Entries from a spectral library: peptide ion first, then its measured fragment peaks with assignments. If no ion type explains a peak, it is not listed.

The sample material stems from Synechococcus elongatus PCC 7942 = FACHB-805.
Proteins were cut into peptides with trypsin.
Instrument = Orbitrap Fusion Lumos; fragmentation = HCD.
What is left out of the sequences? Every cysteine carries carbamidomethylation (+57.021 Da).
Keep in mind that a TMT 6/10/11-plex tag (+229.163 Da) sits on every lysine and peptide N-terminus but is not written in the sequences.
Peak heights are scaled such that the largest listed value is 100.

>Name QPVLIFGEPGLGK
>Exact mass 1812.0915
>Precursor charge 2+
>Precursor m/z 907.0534
|m/z|norm. int.|Ion|
|-----|-----|-----|
|169.134|8|int(PV-CO)|
|197.129|14|int(PV)|
|230.170|79|tag ion|
|310.213|20|int(PVL)|
|330.234|42|a1|
|358.229|100|b1|
|376.276|12|y1|
|423.297|6|int(PVLI)|
|433.297|20|y2|
|455.282|7|b2|
|526.355|8|a3|
|546.381|6|y3|
|554.350|23|b3|
|603.404|3|y4|
|639.440|5|a4|
|667.434|31|b4|
|700.456|84|y5|
|728.440|3|y12 2+|
|752.522|2|a5|
|780.518|19|b5|
|811.490|2|y6-H2O|
|829.498|7|y6|
|886.520|22|y7|
|898.048|2|precursor-H2O 2+|
|898.543|7|precursor-NH3 2+|
|927.587|7|b6|
|984.608|4|b7|
|1033.588|30|y8|
|1085.657|3|a8|
|1095.635|4|b8-H2O|
|1113.651|11|b8|
|1146.672|12|y9|
|1259.757|8|y10|
|1358.825|2|y11|
|1455.877|21|y12|
//
How sure: near certain, 99%